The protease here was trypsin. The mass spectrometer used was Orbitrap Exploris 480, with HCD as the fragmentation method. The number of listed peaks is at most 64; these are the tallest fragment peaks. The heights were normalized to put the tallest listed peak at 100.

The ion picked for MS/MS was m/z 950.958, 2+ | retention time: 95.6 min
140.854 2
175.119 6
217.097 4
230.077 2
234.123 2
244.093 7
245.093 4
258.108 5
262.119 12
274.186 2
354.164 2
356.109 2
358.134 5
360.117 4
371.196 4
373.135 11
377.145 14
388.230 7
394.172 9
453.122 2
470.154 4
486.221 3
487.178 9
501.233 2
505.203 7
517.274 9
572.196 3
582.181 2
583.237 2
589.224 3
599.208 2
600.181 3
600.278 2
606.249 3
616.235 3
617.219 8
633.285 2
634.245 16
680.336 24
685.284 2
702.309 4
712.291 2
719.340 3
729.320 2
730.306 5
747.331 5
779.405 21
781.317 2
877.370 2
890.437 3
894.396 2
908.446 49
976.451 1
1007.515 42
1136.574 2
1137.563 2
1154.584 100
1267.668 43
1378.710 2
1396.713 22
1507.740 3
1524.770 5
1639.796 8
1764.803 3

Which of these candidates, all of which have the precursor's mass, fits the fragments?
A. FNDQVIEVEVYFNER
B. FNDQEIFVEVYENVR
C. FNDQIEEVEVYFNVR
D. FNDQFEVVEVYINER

Answer: B

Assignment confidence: very strong, 99%
Explained peaks: 175.12 = y1, 274.19 = y2, 388.23 = y3, 517.27 = y4, 680.34 = y5, 779.41 = y6, 908.45 = y7, 1007.52 = y8, 1154.58 = y9, 1267.67 = y10, 1396.71 = y11, 1524.77 = y12, 1639.80 = y13, 262.12 = b2, 377.15 = b3, 505.20 = b4, 634.25 = b5, 747.33 = b6, 894.40 = b7, 890.44 = y7-H2O, 1136.57 = y9-H2O, 1137.56 = y9-NH3, 1378.71 = y11-H2O, 1507.74 = y12-NH3, 245.09 = b2-NH3, 360.12 = b3-NH3, 616.24 = b5-H2O, 617.22 = b5-NH3, 729.32 = b6-H2O, 730.31 = b6-NH3, 877.37 = b7-NH3, 234.12 = a2, 606.25 = a5, 719.34 = a6, 230.08 = internal-ND, 244.09 = internal-DQ, 258.11 = internal-QE, 358.13 = internal-NDQ, 373.14 = internal-DQE, 486.22 = internal-DQEI, 487.18 = internal-NDQE